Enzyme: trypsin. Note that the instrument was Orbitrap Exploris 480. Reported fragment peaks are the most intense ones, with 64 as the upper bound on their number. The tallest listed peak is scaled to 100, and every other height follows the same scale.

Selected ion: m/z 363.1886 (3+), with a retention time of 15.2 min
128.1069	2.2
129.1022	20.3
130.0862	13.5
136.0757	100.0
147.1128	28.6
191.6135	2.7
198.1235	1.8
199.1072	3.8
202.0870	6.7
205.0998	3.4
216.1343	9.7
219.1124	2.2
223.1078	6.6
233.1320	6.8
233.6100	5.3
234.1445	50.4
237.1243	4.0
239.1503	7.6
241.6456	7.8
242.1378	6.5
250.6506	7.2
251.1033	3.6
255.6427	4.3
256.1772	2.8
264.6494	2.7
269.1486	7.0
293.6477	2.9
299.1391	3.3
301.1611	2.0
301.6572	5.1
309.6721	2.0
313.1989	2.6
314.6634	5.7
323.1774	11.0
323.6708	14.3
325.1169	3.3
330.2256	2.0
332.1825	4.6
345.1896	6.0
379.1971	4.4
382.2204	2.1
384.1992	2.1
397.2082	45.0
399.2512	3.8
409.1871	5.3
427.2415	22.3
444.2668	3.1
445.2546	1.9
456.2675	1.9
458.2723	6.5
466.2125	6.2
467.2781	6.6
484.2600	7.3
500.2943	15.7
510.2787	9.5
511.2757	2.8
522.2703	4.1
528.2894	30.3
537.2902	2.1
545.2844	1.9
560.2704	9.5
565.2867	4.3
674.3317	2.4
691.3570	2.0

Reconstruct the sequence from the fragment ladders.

The precursor appears at m/z 363.1886 with charge 3+; its neutral mass is 1086.544 Da.

y fragments, read from the C-terminus, starting with one water and one proton (19.018):
y1 147.1128: +128.0950 = K
y2 234.1445: +87.0317 = S
y3 397.2082: +163.0637 = Y
y4 560.2704: +163.0622 = Y
Taking the last y ion from MH+ leaves 527.28 = an unresolved gap

For the b series, read from the N-terminus and start from a proton (1.007):
b2 256.1772: +255.1699 = a gap consistent with R + V
b3 313.1989: +57.0217 = G
b4 427.2415: +114.0426 = N
b5 528.2894: +101.0479 = T
b6 691.3570: +163.0676 = Y
Spacing between the final b ion and MH+ minus water: 378.18 = an unresolved gap

From these steps alone: [255.1699]GNTYYSK.

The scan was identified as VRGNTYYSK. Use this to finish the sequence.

VR accounts for the 255.1699 gap (calc. 255.170).
Whole peptide: calculated 1086.546 Da, measured 1086.544.

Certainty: confident
Peak identities:
| m/z | ion |
|---|---|
| 129.10 | y_1-H2O |
| 130.09 | y_1-NH3 |
| 136.08 | Y immonium |
| 147.11 | y_1 |
| 199.11 | y_3++ |
| 216.13 | y_2-H2O |
| 223.11 | int(YS-CO) |
| 234.14 | y_2 |
| 239.15 | b_2-NH3 |
| 251.10 | int(YS) |
| 255.64 | b_5-H2O++ |
| 256.18 | b_2 |
| 264.65 | b_5++ |
| 313.20 | b_3 |
| 379.20 | y_3-H2O |
| 397.21 | y_3 |
| 427.24 | b_4 |
| 500.29 | a_5 |
| 510.28 | b_5-H2O |
| 528.29 | b_5 |
| 560.27 | y_4 |
| 674.33 | b_6-NH3 |
| 691.36 | b_6 |